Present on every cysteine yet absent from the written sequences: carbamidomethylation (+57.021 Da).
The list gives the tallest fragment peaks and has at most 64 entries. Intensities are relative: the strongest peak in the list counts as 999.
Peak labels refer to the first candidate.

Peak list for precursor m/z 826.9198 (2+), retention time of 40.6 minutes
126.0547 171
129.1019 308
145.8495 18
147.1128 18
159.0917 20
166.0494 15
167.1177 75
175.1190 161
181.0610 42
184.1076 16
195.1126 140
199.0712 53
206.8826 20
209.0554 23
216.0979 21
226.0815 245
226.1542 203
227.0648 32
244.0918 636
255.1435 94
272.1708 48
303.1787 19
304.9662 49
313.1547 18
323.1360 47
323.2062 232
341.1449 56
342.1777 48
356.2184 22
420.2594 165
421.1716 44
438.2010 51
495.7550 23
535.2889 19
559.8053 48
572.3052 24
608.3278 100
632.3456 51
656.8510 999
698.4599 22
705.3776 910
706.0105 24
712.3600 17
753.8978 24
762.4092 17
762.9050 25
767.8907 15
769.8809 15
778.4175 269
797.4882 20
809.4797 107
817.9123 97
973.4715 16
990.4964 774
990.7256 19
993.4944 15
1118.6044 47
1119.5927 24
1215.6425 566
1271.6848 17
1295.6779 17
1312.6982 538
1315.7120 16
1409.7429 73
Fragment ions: internal PP-CO (167.1177), y1 (175.1190), internal PP (195.1126), a2 (216.0979), b2-H2O (226.0815), internal PK (226.1542), b2-NH3 (227.0648), b2 (244.0918), y2 (303.1787), a3 (313.1547), b3-H2O (323.1360), internal PPK (323.2062), b3 (341.1449), internal PPPK (420.2594), b4-NH3 (421.1716), b4 (438.2010), y8^2+ (495.7550), internal PPKPD (535.2889), y9^2+ (559.8053), y10^2+ (608.3278), y11^2+ (656.8510), y12^2+ (705.3776), y13-NH3^2+ (753.8978), y13^2+ (762.4092), y13^2+ isotope (762.9050), y6 (778.4175), precursor-H2O^2+ (817.9123), y8-NH3 (973.4715), y8 (990.4964), y9 (1118.6044), y10 (1215.6425), y11-NH3 (1295.6779), y11 (1312.6982), y12 (1409.7429)
Best hit: ENPPPKPDFSQLQR
Match confidence: 99%
Formula: C73H113N21O23
Precursor error: -4.1 ppm
Intensity explained: 83%
Bonds covered: 9 of 13
Protein match: Histone chaperone ASF1B (Asf1b, Q9DAP7)
Residues: 124-137
Precursor neutral mass: 1651.825 Da

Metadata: Source organism: Mus musculus. Conditions of this sample: material: male germ cells; fraction: fraction 2. Proteins were proteolysed with trypsin. For these measurements the instrument was Q Exactive HF and fragmentation was done by HCD.